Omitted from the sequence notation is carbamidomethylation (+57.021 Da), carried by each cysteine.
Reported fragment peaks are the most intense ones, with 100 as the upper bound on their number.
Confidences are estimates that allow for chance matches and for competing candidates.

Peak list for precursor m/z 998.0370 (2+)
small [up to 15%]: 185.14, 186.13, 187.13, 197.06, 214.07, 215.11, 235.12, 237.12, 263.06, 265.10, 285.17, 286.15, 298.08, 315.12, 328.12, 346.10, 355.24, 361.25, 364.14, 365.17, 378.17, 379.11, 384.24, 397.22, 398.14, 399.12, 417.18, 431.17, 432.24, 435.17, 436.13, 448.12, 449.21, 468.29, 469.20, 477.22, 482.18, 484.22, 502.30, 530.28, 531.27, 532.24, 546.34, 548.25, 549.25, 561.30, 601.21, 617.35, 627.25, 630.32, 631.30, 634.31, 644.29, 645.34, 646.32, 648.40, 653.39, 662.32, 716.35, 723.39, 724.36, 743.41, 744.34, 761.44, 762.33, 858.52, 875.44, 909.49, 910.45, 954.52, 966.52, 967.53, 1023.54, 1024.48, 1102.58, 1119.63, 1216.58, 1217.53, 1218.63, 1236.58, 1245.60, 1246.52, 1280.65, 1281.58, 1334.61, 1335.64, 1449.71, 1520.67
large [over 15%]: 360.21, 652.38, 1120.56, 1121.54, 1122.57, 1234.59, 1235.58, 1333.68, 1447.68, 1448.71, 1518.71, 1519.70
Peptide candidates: {"ITYVANVNPGGWAPASVLR[Label:13C(6)15N(4)]": "near certain, 99%"}
Molecular formula: C85[13C]6H141N21[15N]4O25 | Calculated monoisotopic mass: 1994.0613 Da | Precursor mass error: -0.9 ppm | Intensity explained: 70% | Bonds covered: 16 of 18 | Taxon: Homo sapiens | Neutral mass: 1994.059 Da | Residues whose order the peaks leave open: I1-T2, P14-A15
Assignments:
mz,ion
185.14,y1
197.06,b2-H2O
215.11,b2
298.08,y2
360.21,b3-H2O
361.25,b3-H2O 13C
378.17,b3
379.11,b3 13C
397.22,y3
449.21,a4
477.22,b4
484.22,y4
530.28,b5-H2O
548.25,b5
644.29,b6-H2O
645.34,b6-NH3
652.38,y6
653.39,y6 13C
662.32,b6
723.39,y7
743.41,b7-H2O
761.44,b7
858.52,b8-NH3
875.44,b8
909.49,y8
910.45,y8 13C
954.52,b9-H2O
966.52,y9
967.53,y9 13C
1023.54,y10
1024.48,y10 13C
1102.58,y11-H2O
1120.56,y11
1121.54,y11 13C
1216.58,y12-H2O
1234.59,y12
1235.58,y12 13C
1333.68,y13
1334.61,y13 13C
1447.68,y14
1448.71,y14 13C
1518.71,y15
1519.70,y15 13C

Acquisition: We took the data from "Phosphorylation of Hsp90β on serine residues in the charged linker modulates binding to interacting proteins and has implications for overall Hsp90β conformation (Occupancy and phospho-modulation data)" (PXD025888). This one is from Homo sapiens. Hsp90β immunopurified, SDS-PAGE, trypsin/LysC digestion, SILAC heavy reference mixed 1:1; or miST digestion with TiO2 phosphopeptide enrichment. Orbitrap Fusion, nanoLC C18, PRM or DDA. The experiment used Orbitrap Fusion as its mass spectrometer. The fragment scans are low resolution (about ±0.5 m/z).